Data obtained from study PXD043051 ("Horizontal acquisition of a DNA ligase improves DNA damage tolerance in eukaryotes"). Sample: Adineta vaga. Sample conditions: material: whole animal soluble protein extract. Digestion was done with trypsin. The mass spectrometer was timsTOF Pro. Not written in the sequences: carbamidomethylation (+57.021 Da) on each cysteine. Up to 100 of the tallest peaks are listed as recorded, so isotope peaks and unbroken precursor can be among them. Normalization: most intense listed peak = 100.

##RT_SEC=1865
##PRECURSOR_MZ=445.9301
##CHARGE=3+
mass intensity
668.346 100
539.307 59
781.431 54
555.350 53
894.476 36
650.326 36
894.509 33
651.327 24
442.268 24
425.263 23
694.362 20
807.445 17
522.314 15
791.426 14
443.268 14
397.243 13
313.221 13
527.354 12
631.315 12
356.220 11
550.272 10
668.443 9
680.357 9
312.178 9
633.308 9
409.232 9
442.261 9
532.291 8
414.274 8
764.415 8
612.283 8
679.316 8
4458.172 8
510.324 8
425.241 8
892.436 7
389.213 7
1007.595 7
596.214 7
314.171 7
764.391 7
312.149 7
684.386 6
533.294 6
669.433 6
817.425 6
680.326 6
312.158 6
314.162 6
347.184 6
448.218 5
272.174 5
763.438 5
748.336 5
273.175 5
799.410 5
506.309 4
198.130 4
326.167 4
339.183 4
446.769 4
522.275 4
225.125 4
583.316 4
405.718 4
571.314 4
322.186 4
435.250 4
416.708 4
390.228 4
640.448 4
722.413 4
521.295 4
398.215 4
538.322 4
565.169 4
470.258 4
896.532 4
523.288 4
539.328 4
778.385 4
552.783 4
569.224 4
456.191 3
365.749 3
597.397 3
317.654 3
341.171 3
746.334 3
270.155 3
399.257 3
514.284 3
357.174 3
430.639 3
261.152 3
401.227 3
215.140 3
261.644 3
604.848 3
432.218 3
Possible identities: {"KAEILLENLHR": "99%"}
PTMs: none
Chemical formula: C59H102N18O17
Precursor mass error: +1.1 ppm
Intensity explained: 53%
Cleavages seen: 7 of 10
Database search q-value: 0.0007
Assignments:
mz,ion
261.644,y4-NH3²⁺
270.155,y4²⁺
312.158,b3-NH3
312.178,y2
314.171,int(AEI)
326.167,y5-NH3²⁺
356.220,int(EIL)
357.174,int(LEN)
414.274,a4
425.241,b4-NH3
425.263,y3
442.268,b4
443.268,b4 13C
470.258,int(LLEN)
521.295,y4-H2O
522.275,y4-NH3
527.354,a5
538.322,b5-NH3
539.307,y4
555.350,b5
650.326,y5-H2O
651.327,y5-H2O 13C
668.346,y5
668.443,b6
764.415,y6-NH3
781.431,y6
894.509,y7
1007.595,y8